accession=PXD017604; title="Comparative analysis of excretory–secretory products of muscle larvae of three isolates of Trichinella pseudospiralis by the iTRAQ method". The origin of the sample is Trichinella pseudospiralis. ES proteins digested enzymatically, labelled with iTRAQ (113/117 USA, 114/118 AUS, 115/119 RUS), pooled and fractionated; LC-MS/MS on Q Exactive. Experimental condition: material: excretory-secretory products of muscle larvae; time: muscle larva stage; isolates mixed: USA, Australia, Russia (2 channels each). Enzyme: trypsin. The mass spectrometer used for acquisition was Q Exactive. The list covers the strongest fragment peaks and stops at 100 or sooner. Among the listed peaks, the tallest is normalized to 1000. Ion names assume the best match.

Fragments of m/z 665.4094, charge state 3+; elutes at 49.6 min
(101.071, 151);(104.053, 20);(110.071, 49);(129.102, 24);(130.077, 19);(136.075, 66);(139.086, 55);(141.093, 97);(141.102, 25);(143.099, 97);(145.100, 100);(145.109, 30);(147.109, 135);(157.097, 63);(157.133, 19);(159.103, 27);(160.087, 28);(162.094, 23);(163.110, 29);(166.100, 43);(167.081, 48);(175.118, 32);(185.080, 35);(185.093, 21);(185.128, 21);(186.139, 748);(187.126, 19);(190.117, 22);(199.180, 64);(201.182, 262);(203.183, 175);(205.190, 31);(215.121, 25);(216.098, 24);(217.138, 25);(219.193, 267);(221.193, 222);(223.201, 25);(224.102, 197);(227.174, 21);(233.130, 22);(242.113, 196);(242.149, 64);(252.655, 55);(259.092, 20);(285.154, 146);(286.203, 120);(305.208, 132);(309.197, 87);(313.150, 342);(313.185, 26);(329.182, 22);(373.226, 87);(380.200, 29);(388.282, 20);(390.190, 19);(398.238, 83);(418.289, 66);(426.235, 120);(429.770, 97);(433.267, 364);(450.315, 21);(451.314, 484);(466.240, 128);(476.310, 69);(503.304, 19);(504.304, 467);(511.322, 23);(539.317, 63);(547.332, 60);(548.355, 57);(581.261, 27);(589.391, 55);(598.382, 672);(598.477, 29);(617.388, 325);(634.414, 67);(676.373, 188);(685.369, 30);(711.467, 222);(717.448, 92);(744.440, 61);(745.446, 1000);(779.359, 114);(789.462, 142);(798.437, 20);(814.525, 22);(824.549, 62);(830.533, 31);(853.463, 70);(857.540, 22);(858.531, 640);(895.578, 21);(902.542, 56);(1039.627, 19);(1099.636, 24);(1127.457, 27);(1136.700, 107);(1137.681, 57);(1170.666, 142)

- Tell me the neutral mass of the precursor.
  With 1.00728 as the proton mass, (m/z − 1.00728) × 3 = 1993.206 Da.

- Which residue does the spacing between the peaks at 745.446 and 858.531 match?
  Delta = 113.085; match: leucine or isoleucine (L/I) (residue mass 113.084).

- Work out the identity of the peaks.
  y1 +K[iTRAQ8plex] at 451.31, y2 +F at 598.38, y3 +I at 711.47, y4 +L at 824.55, y5 +A at 895.58, y7 +SG at 1039.63, y8 +P at 1136.70, b1 +[iTRAQ8plex]-Q at 433.27, b2 +A at 504.30, b3 +L at 617.39, b4 +Q at 745.45, b5 +I at 858.53, b8 +PSG at 1099.64, b9 +A at 1170.67, y7-H2O 2+ at 511.32, a2 at 476.31, a3 at 589.39, a4 at 717.45, a5 at 830.53, internal-AL-CO at 157.13, internal-AL at 185.13, internal-LI-CO at 199.18, internal-SGA at 216.10, internal-PSG-H2O at 224.10, internal-LI at 227.17, internal-PSG at 242.11, internal-LQ at 242.15, internal-PSGA at 313.15, internal-ALQ at 313.19, internal-SGAL at 329.18, internal-QIPS at 426.24, internal-PSGALI at 539.32, immonium Q at 101.07

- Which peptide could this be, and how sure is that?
  [iTRAQ8plex]-QALQIPSGALIFK[iTRAQ8plex] (99%)

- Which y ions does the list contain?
  y1, y2, y3, y4, y5, y7 and y8.

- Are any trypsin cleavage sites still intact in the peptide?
  No.

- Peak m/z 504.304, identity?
  The signal at m/z 504.304 corresponds to b2, namely the first 2 residues (QA), charge 1+.